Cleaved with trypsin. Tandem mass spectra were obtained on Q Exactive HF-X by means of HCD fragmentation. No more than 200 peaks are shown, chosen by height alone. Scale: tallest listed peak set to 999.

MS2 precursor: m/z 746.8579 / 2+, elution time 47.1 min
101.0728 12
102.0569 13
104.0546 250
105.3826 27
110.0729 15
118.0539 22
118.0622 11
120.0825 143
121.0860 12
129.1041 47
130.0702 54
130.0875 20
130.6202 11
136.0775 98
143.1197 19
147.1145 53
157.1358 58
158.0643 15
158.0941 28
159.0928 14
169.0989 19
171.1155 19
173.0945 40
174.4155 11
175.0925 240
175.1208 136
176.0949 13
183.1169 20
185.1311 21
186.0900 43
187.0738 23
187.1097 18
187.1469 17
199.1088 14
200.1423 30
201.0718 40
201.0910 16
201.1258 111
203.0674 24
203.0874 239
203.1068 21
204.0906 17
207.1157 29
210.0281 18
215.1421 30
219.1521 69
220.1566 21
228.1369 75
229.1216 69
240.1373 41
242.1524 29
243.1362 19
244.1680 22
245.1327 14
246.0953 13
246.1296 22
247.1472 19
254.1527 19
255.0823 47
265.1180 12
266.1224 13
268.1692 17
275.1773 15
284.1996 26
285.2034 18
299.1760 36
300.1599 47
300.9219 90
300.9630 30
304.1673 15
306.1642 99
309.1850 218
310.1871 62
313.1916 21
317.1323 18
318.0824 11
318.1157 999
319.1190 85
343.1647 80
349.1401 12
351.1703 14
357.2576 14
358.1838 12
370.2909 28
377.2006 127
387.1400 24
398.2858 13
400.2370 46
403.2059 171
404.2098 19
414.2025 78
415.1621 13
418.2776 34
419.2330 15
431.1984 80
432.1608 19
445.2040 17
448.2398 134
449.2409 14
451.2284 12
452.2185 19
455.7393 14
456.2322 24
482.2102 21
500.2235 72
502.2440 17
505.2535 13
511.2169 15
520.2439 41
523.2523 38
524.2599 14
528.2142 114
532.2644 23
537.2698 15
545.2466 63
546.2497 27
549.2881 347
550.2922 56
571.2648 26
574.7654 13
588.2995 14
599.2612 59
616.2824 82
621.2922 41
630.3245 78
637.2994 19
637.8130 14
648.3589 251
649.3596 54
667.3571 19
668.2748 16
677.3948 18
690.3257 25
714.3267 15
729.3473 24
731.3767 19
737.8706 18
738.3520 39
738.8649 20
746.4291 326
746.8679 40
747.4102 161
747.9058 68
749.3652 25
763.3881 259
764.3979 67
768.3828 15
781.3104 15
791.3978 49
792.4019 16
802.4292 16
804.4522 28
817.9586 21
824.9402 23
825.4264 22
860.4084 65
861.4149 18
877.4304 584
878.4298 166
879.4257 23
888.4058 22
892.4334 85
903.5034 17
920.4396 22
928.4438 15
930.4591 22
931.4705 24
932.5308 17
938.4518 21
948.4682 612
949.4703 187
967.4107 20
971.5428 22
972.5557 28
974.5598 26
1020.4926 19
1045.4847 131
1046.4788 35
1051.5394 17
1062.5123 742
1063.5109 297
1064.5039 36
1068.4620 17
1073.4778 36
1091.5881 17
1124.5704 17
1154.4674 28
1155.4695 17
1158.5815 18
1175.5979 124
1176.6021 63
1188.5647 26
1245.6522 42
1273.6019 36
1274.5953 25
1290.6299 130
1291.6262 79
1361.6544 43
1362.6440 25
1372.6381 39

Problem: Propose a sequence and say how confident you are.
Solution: MADLNANDVTAAMR
Conf.: 0.99
Next best: none

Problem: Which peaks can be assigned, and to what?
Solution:
- y1, 175.1208
- y2, 306.1642
- y3, 377.2006
- y4, 448.2398
- y5, 549.2881
- y6, 648.3589
- y7, 763.3881
- y8, 877.4304
- y9, 948.4682
- y10, 1062.5123
- y11, 1175.5979
- y11^2+, 588.2995
- y12, 1290.6299
- y13, 1361.6544
- b2, 203.0874
- b3, 318.1157
- b4, 431.1984
- b5, 545.2466
- b6, 616.2824
- y1-NH3, 158.0941
- y5-NH3, 532.2644
- y8-NH3, 860.4084
- y9-H2O, 930.4591
- y10-NH3, 1045.4847
- y10-NH3^2+, 523.2523
- y11-NH3, 1158.5815
- y12-NH3, 1273.6019
- y12-NH3^2+, 637.2994
- b5-NH3, 528.2142
- b6-NH3, 599.2612
- a2, 175.0925
- a4, 403.2059
- int TA, 173.0945
- int VT-H2O, 183.1169
- int NA, 186.0900
- int AD, 187.0738
- int LN-CO, 200.1423
- int VT, 201.1258
- int LN, 228.1369
- int DL, 229.1216
- int LNA, 299.1760
- int ADL, 300.1599
- int DLN, 343.1647
- int ADLN, 414.2025
- int NAND, 415.1621
- immonium M, 104.0546
- a2 isotope, 176.0949
- b2 isotope, 204.0906
- b3 isotope, 319.1190
- a4 isotope, 404.2098
- y4 isotope, 449.2409
- b5 isotope, 546.2497
- y5 isotope, 550.2922
- y6 isotope, 649.3596
- y7 isotope, 764.3979
- y8-NH3 isotope, 861.4149
- y8 isotope, 878.4298
- y8 2nd isotope, 879.4257
- y9-H2O isotope, 931.4705
- y9 isotope, 949.4703
- y10-NH3 isotope, 1046.4788
- y10 isotope, 1063.5109
- y11 isotope, 1176.6021
- y12-NH3 isotope, 1274.5953
- y12 isotope, 1291.6262
Looks chimeric with: AAVDYAVQYIPQR (2+, m/z 747.40): b3 242.1524, y3 400.2370, b5 520.2439, y8 974.5598